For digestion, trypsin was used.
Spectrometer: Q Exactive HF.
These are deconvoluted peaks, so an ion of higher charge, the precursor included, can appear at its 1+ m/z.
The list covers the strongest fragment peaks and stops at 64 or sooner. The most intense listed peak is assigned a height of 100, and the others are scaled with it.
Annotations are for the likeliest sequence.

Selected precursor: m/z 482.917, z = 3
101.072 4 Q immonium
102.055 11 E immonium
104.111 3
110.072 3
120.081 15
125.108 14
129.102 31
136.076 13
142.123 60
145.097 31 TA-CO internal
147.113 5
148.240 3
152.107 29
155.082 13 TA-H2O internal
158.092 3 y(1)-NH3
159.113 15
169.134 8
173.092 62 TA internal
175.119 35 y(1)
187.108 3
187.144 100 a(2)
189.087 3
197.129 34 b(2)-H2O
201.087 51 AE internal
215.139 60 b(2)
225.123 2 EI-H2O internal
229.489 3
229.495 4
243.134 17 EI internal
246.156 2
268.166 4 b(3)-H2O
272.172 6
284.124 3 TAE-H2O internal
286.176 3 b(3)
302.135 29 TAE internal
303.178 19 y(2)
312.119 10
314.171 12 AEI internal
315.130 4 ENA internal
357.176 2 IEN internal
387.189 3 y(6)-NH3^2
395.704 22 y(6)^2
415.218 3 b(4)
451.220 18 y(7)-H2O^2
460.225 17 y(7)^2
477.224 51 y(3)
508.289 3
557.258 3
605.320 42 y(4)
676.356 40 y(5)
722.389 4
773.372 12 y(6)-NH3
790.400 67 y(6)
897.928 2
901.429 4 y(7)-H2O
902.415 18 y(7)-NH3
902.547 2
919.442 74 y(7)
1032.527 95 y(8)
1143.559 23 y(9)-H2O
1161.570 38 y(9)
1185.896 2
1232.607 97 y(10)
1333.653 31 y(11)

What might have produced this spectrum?
- LTAEIENAKC(pam)QR (prob. 0.90)